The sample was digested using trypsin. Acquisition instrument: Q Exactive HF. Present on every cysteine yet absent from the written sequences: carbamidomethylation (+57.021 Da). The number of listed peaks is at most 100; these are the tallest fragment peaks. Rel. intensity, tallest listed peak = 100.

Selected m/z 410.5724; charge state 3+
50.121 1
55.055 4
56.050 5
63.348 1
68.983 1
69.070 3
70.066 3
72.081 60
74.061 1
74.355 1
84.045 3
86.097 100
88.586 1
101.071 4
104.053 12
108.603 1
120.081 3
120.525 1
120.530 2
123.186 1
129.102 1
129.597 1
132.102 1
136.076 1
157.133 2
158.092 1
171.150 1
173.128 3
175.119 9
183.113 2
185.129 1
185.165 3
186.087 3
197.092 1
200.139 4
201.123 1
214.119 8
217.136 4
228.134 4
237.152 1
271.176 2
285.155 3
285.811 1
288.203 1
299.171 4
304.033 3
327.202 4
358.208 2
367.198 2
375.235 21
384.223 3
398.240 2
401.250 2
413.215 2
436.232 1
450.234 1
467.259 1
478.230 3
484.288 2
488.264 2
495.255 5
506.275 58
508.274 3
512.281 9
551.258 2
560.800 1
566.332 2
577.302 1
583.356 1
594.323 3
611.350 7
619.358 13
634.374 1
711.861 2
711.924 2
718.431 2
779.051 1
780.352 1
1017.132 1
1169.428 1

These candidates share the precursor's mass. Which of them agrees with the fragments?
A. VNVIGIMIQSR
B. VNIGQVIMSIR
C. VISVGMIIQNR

Option B: VNIGQVIMSIR. Counting the matched b and y ions gives 2 for A, 11 for B and 1 for C.

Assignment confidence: confident, 99%
Fragment assignments: 175.119 = y1; 288.203 = y2; 375.235 = y3; 506.275 = y4; 619.358 = y5; 718.431 = y6; 214.119 = b2; 327.202 = b3; 384.223 = b4; 512.281 = b5; 611.350 = b6; 158.092 = y1-NH3; 271.176 = y2-NH3; 358.208 = y3-NH3; 488.264 = y4-H2O; 197.092 = b2-NH3; 367.198 = b4-NH3; 495.255 = b5-NH3; 594.323 = b6-NH3; 484.288 = a5; 583.356 = a6; 173.128 = int(SI-CO); 183.113 = int(SI-H2O); 186.087 = int(GQ); 200.139 = int(NI-CO); 201.123 = int(SI); 228.134 = int(NI); 285.155 = int(NIG); 299.171 = int(IGQ); 398.240 = int(IGQV); 413.215 = int(NIGQ); 72.081 = imm(V); 84.045 = imm(Q-NH3); 86.097 = imm(L/I); 101.071 = imm(Q); 104.053 = imm(M)